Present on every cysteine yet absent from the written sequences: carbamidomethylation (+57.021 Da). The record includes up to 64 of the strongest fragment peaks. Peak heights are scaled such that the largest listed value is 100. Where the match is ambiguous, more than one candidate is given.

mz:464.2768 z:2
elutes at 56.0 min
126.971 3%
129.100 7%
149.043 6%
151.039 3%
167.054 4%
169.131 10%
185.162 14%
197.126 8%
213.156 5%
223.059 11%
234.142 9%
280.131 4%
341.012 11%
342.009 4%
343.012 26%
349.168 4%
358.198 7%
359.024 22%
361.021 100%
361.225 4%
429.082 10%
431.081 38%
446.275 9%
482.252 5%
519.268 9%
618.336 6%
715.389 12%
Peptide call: IVPVAVDSK
Match probability: 90%
Mods: none
Formula: C42H74N10O13
Calculated monoisotopic mass: 926.5437 Da
Bonds covered: 5 of 8
Precursor neutral mass: 926.539 Da
Residues whose order the peaks leave open: I1-V2, A5-V6, S8-K9
Labelled peaks: y2 = 234.142 | y3 = 349.168 | y5 = 519.268 | y6 = 618.336 | y7 = 715.389 | y7++ = 358.198 | b2 = 213.156 | y1-H2O = 129.100 | a2 = 185.162

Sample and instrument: The proteins were cleaved with trypsin. Note that the data were acquired on Orbitrap Exploris 480 with HCD fragmentation.